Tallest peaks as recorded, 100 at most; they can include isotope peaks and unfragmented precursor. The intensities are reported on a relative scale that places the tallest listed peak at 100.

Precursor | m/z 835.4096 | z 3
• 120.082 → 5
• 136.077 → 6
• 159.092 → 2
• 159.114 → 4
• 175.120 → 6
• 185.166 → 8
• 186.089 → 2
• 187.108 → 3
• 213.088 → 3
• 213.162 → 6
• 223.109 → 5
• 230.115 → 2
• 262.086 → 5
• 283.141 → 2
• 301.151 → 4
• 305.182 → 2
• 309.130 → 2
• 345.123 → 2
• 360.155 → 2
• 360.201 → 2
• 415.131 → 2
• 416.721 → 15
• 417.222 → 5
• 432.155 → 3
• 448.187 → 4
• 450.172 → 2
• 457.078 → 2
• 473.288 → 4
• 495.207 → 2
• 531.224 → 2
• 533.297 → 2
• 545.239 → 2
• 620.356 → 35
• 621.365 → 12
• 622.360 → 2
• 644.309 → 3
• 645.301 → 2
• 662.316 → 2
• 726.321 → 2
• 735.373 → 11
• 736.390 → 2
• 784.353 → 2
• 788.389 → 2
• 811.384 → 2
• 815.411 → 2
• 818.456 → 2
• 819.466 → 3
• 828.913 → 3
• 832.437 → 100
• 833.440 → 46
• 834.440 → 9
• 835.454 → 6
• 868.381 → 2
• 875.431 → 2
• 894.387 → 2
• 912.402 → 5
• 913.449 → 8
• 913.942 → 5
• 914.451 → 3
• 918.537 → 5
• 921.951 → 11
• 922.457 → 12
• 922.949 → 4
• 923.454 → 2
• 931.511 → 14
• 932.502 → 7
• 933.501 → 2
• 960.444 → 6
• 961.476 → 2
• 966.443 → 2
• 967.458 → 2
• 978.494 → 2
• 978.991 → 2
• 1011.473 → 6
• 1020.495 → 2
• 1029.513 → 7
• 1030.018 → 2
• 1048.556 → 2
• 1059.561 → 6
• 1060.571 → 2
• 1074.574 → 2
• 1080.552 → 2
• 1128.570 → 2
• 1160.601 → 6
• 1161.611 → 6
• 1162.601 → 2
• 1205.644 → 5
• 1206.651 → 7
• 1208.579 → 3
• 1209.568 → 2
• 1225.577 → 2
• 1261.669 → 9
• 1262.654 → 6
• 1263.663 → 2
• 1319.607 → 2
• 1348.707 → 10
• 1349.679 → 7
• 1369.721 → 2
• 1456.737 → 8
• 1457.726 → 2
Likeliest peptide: VSNM(ox)TIWGNHSTTQVPDFLNAR
Confidence: 99%
PTMs: oxidation on M4
Elemental formula: C108H166N32O35S
Precursor error: +6.2 ppm
Bond coverage: 17 of 21
Measured neutral mass: 2503.207 Da
Order not shown by the fragments: V1-S2, G8-H10, N20-A21
Annotated peaks:
832.437: y7
833.440: y7 isotope
620.356: y5
416.721: y7^2+
931.511: y8
621.365: y5 isotope
922.457: y16^2+ isotope
921.951: y16^2+
735.373: y6
1348.707: y12
834.440: y7 2nd isotope
1261.669: y11
913.449: y16-17^2+
1059.561: y9
1160.601: y10
1161.611: y10 isotope
175.120: y1
417.222: y7^2+ isotope
262.086: int NM(ox)
120.082: imm F
301.151: b3
448.187: b4
159.114: a2
473.288: y4
213.088: int PD
187.108: b2
828.913: y15^2+
644.309: b6-18
360.201: y3
186.089: int NA
978.991: y17^2+ isotope
531.224: b5-18
1020.495: y18-17^2+
283.141: b3-18
1060.571: y9 isotope
815.411: y7-17
159.092: imm W
978.494: y17^2+
309.130: int GNH
645.301: b6-17
662.316: b6
360.155: int PDF
230.115: int TQ

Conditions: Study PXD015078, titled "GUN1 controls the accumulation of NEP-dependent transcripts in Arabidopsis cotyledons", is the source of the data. Species of origin: Arabidopsis thaliana. Experimental condition: strain: Col-0; genotype: wild type; material: seedlings (cotyledons); treatment: none (no lincomycin); time: 6 days after sowing; extract: soluble protein fraction. Enzyme used for proteolysis: trypsin. Instrument | Q Exactive.